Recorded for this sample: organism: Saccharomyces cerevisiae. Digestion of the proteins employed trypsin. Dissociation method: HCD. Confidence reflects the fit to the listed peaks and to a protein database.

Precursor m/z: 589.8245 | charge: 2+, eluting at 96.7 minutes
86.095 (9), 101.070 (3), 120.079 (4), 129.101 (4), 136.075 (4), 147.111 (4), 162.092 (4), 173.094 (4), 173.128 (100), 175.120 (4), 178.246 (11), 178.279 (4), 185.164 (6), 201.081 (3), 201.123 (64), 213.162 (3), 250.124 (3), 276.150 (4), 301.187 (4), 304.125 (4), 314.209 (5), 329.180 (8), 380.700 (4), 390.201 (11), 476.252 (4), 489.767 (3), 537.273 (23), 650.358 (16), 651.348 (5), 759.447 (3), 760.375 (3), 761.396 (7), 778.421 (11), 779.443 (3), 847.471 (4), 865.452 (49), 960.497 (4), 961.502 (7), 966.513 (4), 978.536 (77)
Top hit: TVLSQIFNEK (prob. 99%)
Calculated monoisotopic mass: 1177.6343 Da | Intensity explained: 81% | Bond coverage: 7 of 9 | Precursor neutral mass: 1177.634 Da | Stretches of unproven order: T1-V2, N8-E9
Peaks accounted for:
86.10,imm(L/I)
101.07,imm(Q)
120.08,imm(F)
147.11,y1
173.13,a2
201.12,b2
213.16,internal-VL
314.21,b3
380.70,y6-18^2
390.20,y3
476.25,internal-SQIF
489.77,y8^2
537.27,y4
650.36,y5
761.40,y6-17
778.42,y6
865.45,y7
961.50,y8-17
978.54,y8